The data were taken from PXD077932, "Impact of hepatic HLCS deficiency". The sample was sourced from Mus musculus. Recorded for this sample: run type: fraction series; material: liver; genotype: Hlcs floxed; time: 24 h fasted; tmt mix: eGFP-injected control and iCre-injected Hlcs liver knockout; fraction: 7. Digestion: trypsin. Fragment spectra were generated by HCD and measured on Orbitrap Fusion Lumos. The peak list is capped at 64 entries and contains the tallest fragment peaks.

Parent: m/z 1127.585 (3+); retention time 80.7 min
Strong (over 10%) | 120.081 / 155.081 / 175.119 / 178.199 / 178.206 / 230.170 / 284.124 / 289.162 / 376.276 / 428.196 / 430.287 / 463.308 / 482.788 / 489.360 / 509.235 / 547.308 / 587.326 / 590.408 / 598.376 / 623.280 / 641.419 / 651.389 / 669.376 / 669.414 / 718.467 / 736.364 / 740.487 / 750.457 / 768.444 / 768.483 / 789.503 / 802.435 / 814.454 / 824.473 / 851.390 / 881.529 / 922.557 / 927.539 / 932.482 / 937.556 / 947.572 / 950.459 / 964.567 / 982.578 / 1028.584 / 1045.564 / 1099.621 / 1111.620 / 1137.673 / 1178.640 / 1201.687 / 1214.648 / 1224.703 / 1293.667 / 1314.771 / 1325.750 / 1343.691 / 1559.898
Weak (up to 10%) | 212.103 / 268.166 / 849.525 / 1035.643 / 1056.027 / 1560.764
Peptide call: [TMT6plex]-PVQDVITELTAGGVDYSLDC[Carbamidomethyl]AGTAQTLK[TMT6plex]
How sure: 0.90
Bond coverage: 15 of 27 | From protein: All-trans-retinol dehydrogenase [NAD(+)] ADH4 (Adh4, Q9QYY9) | Location: 254-281 | Protein's organism: Mus musculus | Precursor neutral mass: 3379.733 Da | Order not fixed by the main ion series: P1-D4, A11-L18, C20-A21, G22-T23
Annotation: y1 376.276 | y2 489.360 | y3 590.408 | y4 718.467 | y5 789.503 | y7 947.572 | y9 1178.640 | y10 1293.667 | b4 669.376 | b5 768.444 | b6 881.529 | b7 982.578 | b8 1111.620 | b9 1224.703 | b10 1325.750 | b7-H2O 964.567 | tag ion 230.170